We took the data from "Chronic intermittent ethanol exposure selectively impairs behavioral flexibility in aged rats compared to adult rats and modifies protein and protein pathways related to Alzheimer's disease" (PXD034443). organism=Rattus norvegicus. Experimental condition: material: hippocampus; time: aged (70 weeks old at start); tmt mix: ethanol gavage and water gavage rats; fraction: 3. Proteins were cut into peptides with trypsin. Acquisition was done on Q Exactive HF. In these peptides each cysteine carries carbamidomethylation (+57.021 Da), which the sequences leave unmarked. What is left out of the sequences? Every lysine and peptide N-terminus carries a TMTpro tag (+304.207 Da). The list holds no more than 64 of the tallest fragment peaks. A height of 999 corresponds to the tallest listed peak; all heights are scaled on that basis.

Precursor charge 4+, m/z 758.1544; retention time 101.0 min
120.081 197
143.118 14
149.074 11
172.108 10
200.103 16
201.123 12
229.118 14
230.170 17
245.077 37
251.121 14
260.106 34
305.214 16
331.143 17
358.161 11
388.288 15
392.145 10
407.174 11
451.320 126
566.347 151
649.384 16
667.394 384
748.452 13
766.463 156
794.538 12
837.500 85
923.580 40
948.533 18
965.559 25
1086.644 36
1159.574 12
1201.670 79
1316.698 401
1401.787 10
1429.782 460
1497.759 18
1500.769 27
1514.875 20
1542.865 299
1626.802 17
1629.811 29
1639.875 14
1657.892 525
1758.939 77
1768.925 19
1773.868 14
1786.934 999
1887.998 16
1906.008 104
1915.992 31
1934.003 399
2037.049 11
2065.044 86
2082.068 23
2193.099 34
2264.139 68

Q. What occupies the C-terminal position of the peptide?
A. Residue: lysine (K).

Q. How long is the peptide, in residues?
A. Length: 18 residues.

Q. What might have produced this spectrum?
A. GKEYDDLLDEFMQAVTDK (99%)

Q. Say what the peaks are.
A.
451.320: y1
566.347: y2
667.394: y3
766.463: y4
837.500: y5
965.559: y6
794.538: b2
923.580: b3
1086.644: b4
1201.670: b5
1316.698: b6
1429.782: b7
1542.865: b8
1657.892: b9
1786.934: b10
1934.003: b11
2065.044: b12
2193.099: b13
2264.139: b14
649.384: y3-H2O
748.452: y4-H2O
948.533: y6-NH3
1639.875: b9-H2O
1768.925: b10-H2O
1915.992: b11-H2O
1401.787: a7
1514.875: a8
1758.939: a10
1906.008: a11
2037.049: a12
172.108: internal QA-CO
200.103: internal QA
201.123: internal VT
229.118: internal DL
245.077: internal DE
260.106: internal MQ
331.143: internal MQA
358.161: internal LDE
392.145: internal DEF
407.174: internal FMQ
120.081: Imm-F
305.214: intact tag

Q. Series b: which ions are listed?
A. b2, b3, b4, b5, b6, b7, b8, b9, b10, b11, b12, b13 and b14.

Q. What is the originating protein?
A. Malic enzyme (Me3, A0A0G2K4C6), residues 307 to 324 (shared; other genes: 1).

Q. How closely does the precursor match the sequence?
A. Since the calculated m/z is 758.1544, the error works out to 0.0 ppm.

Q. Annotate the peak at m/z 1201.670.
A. The peak at m/z 1201.670 is b5: the first 5 residues (GKEYD), charge 1+.